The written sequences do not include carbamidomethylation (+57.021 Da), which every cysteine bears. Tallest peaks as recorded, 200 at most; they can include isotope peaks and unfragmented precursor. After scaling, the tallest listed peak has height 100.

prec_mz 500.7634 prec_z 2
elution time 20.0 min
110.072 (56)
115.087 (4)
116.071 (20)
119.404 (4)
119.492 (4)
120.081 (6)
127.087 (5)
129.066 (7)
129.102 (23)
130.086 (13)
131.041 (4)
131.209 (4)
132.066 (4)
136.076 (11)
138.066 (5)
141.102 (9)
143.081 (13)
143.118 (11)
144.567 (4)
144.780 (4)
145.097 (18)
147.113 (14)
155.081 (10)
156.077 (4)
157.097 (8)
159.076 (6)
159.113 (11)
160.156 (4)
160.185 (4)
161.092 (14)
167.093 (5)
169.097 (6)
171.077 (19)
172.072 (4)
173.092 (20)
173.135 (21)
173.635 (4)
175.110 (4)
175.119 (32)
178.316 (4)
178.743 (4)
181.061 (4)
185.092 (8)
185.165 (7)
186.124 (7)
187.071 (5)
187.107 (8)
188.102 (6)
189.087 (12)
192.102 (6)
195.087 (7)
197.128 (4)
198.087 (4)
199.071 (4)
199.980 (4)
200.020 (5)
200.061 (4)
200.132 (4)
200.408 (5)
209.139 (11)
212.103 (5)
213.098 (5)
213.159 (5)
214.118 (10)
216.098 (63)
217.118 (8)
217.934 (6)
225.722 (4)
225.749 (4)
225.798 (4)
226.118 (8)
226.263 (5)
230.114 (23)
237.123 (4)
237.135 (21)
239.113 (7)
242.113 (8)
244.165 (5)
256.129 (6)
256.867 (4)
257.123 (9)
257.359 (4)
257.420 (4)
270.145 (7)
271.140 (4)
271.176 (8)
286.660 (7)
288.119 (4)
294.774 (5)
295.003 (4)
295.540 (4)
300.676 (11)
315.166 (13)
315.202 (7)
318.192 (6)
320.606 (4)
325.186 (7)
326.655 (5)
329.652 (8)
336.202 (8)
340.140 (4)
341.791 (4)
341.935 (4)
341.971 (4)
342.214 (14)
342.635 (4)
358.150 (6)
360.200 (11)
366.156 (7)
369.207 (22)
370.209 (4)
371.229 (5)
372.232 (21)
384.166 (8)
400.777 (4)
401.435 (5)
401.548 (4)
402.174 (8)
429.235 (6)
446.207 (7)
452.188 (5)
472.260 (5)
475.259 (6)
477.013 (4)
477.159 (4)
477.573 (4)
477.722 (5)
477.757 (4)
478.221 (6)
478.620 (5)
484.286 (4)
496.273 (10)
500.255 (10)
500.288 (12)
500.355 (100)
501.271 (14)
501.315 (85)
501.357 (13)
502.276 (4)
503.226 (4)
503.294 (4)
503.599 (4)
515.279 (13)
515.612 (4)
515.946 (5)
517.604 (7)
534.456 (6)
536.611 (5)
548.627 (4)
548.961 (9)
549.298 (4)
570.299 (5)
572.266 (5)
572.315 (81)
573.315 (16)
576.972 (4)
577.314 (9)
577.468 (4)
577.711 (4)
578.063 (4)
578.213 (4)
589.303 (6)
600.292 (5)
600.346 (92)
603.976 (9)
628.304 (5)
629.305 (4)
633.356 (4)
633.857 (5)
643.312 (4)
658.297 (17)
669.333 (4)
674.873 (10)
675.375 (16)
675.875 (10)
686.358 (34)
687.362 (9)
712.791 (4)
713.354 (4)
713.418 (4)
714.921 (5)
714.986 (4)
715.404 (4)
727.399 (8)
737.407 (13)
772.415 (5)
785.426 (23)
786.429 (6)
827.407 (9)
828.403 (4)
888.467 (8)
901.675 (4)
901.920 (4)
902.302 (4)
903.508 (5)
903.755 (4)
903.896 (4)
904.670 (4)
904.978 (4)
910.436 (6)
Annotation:
m/z 175.119: y1 +R
m/z 475.259: y5
m/z 572.315: y6 +P
m/z 286.660: y6^2
m/z 686.358: y7 +N
m/z 785.426: y8 +V
m/z 216.098: b2 +TN
m/z 315.166: b3 +V
m/z 669.333: y7-NH3
m/z 198.087: b2-H2O
m/z 199.071: b2-NH3
m/z 188.102: a2
m/z 242.113: int. PGS
m/z 573.315: y6+i
m/z 687.362: y7+i
m/z 786.429: y8+i
Call: TNVNPGSVGR
How sure: 0.95
Molecular formula: C40H69N15O15
Error: +2.5 ppm
Share of listed intensity explained: 17%
Cleavages seen: 5 of 9
Protein: Glia maturation factor beta (A0A0F7SMQ7)
Residues: 262-271

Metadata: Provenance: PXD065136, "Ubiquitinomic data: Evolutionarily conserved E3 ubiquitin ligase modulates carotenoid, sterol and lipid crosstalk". Origin (species): Phaffia rhodozyma. Experimental condition: strain: CBS 6938; genotype: wild type; material: cells; time: 12 h culture; extract: K-ε-GG ubiquitin remnant peptide enrichment. Digestion of the proteins employed trypsin. Setup: Q Exactive HF-X, HCD.